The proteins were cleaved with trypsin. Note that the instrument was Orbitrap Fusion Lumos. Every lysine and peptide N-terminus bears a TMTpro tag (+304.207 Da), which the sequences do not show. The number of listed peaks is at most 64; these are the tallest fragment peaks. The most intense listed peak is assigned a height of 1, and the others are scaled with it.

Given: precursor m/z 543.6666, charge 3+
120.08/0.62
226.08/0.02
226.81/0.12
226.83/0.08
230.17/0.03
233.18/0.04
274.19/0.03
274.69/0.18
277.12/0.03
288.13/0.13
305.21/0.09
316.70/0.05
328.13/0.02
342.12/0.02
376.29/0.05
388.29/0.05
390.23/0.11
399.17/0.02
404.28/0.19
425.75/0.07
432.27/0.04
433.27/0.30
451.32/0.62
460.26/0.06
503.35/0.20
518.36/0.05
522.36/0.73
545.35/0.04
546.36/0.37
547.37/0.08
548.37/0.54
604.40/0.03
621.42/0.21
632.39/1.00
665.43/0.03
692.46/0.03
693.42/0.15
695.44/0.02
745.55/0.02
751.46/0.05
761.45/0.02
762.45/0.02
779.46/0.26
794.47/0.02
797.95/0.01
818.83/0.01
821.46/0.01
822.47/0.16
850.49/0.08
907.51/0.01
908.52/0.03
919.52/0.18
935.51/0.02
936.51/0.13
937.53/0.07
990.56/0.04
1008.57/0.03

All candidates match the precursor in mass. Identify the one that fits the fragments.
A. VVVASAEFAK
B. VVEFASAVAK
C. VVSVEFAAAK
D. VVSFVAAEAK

The peptide is VVEFASAVAK (B). Series b and y, matched ions: 4 for A, 11 for B, 4 for C and 4 for D.

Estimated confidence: firm
Interpreted peaks: 120.08 [immonium F], 277.12 [internal EF], 305.21 [tag ion], 376.29 [a1], 404.28 [b1], 451.32 [y1], 503.35 [b2], 522.36 [y2], 604.40 [a3], 621.42 [y3], 632.39 [b3], 692.46 [y4], 751.46 [a4], 761.45 [b4-H2O], 779.46 [b4], 850.49 [b5], 919.52 [b6-H2O], 937.53 [b6], 990.56 [b7-H2O], 1008.57 [b7]
Apparently also in the isolation window: QIFENFPK [z=3] - 546.36 [b2], 548.37 [y2], 693.42 [b3], 695.44 [y3], 822.47 [b4], 936.51 [b5]